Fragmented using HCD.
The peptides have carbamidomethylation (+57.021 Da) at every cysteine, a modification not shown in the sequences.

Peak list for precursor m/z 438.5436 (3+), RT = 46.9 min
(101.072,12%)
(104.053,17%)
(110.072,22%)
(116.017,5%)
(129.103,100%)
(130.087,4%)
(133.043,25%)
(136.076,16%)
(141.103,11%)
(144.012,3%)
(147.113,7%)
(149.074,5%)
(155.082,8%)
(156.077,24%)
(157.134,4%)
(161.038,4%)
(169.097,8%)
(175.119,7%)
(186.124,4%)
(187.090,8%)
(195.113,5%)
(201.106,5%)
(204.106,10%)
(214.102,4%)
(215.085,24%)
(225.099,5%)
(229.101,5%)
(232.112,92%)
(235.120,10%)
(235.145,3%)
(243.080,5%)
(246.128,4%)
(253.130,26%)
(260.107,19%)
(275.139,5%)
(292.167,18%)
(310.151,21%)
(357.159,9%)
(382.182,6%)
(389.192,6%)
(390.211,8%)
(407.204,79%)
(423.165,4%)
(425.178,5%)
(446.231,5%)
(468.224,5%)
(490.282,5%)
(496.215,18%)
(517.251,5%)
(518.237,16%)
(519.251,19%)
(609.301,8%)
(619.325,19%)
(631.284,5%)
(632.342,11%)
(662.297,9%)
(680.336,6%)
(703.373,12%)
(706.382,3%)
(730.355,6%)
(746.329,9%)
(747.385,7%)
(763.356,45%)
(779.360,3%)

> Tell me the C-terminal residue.
Histidine (H)

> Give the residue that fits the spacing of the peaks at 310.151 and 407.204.
Gap of 97.053 observed, consistent with residue mass 97.053 for proline (P).

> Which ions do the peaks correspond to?
156.077  y1 +H
253.130  y2 +P
310.151  y3 +G
407.204  y4 +P
204.106  y4++
763.356  y7 +PMQ
382.182  y7++
446.231  y8++ +K
260.107  b2 +CV
779.360  b6
235.120  y2-H2O
389.192  y4-H2O
518.237  y5-NH3
746.329  y7-NH3
519.251  y9-NH3++
133.043  a1
232.112  a2
155.082  internal PG
201.106  internal PM-CO
229.101  internal PM
292.167  internal YK
357.159  internal PMQ
101.072  imm. Q
104.053  imm. M
110.072  imm. H
136.076  imm. Y

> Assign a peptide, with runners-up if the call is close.
CVYKPMQPGPH, 99%